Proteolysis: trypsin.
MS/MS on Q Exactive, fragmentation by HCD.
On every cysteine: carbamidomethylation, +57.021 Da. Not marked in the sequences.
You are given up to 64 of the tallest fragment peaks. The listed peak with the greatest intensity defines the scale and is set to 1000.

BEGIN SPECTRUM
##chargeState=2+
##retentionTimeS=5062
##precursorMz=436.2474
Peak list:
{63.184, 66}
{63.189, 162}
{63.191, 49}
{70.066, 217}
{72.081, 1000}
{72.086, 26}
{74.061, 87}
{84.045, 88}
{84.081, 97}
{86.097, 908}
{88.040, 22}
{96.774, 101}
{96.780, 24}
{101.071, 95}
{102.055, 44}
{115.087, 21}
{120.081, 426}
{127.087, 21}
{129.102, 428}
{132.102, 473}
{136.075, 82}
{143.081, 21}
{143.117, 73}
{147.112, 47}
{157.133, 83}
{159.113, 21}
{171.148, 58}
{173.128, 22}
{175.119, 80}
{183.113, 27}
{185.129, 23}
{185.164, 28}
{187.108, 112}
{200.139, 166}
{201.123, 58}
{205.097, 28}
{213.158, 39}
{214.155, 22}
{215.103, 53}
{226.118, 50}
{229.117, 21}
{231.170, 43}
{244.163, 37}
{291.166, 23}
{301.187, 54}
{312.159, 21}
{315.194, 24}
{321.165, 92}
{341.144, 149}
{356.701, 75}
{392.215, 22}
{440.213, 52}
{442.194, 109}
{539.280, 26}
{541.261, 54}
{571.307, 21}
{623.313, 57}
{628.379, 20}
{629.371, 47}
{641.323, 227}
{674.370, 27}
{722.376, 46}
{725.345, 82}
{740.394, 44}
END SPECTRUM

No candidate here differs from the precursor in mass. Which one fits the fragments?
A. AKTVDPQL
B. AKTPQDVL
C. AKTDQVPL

Option: B; peptide: AKTPQDVL.

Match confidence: 85%
Matched peaks: 70.066 is immonium P; 72.081 is immonium V; 74.061 is immonium T; 84.045 is immonium Q-NH3; 84.081 is immonium K-NH3; 86.097 is immonium L/I; 88.040 is immonium D; 101.071 is immonium Q; 132.102 is y1; 183.113 is b2-NH3; 187.108 is internal-DV-CO; 200.139 is b2; 213.158 is y2-H2O; 215.103 is internal-DV; 226.118 is internal-PQ; 231.170 is y2; 301.187 is b3; 312.159 is b6-H2O^2+; 321.165 is b6^2+; 341.144 is internal-PQD; 392.215 is y7-NH3^2+; 440.213 is internal-PQDV; 442.194 is internal-TPQD; 571.307 is y5; 623.313 is b6-H2O; 641.323 is b6; 722.376 is b7-H2O; 740.394 is b7